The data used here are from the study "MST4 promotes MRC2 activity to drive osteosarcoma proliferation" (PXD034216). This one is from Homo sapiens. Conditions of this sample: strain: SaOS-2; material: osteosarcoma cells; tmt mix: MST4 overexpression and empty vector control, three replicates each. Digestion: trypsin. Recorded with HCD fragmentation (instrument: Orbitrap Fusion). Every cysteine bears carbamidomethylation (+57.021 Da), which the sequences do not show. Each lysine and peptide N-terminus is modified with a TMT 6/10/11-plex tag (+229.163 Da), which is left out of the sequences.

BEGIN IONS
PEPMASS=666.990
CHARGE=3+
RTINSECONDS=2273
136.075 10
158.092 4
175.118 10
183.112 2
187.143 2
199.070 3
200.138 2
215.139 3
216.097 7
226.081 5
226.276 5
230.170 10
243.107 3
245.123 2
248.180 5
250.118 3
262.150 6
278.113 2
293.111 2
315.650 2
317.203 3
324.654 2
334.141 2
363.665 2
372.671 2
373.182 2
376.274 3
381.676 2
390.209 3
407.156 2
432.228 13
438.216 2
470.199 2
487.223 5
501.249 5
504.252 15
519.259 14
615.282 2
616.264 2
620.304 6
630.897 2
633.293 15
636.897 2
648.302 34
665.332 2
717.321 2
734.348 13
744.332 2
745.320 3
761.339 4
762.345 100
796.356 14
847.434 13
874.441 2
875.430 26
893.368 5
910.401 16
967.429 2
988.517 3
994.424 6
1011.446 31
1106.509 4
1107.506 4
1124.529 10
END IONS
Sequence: SDSENILTNYENQSR, 0.99
Formula: C79[13C]4H132N23[15N]O33
Intensity explained: 88%
Bonds covered: 14 of 14
Protein match: Dystonin (DST, Q03001)
Residues whose order the peaks leave open: none
Identified fragments: [(136.075, "imm Y"), (158.092, "y1-NH3"), (175.118, "y1"), (187.143, "LT-CO internal"), (215.139, "LT internal"), (216.097, "TN internal"), (230.170, "intact tag"), (243.107, "NQ internal"), (245.123, "y2-NH3"), (250.118, "NY-CO internal"), (262.150, "y2"), (278.113, "NY internal"), (293.111, "YE internal"), (317.203, "b1"), (373.182, "y3-NH3"), (390.209, "y3"), (407.156, "NYE internal"), (432.228, "b2"), (487.223, "y4-NH3"), (501.249, "b3-H2O"), (504.252, "y4"), (519.259, "b3"), (615.282, "y5-H2O"), (616.264, "y5-NH3"), (620.304, "a4"), (633.293, "y5"), (648.302, "b4"), (734.348, "a5"), (744.332, "b5-H2O"), (745.320, "b5-NH3"), (762.345, "b5"), (796.356, "y6"), (847.434, "a6"), (875.430, "b6"), (893.368, "y7-NH3"), (910.401, "y7"), (988.517, "b7"), (994.424, "y8-NH3"), (1011.446, "y8"), (1107.506, "y9-NH3"), (1124.529, "y9")]